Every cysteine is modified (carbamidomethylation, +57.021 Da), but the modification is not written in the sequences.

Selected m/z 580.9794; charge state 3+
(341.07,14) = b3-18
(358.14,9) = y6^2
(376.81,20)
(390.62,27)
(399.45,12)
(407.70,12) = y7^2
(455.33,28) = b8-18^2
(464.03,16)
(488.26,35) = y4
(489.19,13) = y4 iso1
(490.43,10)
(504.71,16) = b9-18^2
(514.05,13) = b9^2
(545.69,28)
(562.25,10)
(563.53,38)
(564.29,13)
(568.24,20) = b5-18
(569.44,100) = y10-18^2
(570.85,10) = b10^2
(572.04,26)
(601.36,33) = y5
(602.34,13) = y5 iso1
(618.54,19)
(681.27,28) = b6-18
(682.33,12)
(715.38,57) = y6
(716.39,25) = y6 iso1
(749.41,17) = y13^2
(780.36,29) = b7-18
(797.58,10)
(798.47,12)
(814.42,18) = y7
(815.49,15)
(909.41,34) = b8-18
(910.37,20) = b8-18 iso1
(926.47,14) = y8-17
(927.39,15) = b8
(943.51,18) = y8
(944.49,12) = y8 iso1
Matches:
- ENDARLVEVNLNNIK | 99%
PTMs: none
Molecular formula: C73H125N23O26
Theoretical neutral mass: 1739.9166 Da
Explained intensity: 69%
Backbone bonds with an ion: 6 of 14
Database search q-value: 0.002
Protein's organism: Mus musculus
Observed mass: 1739.916 Da
Residues whose order the peaks leave open: E1-N2, D3-V7, N12-K15

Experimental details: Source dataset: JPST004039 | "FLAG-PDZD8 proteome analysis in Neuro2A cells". Derived from Mus musculus. Recorded for this sample: strain: Neuro2A; material: cells; extract: anti-FLAG immunoprecipitate. The sample was digested using trypsin. Instrument | LTQ Orbitrap. Fragment masses are of low resolution, good to about 0.5 m/z.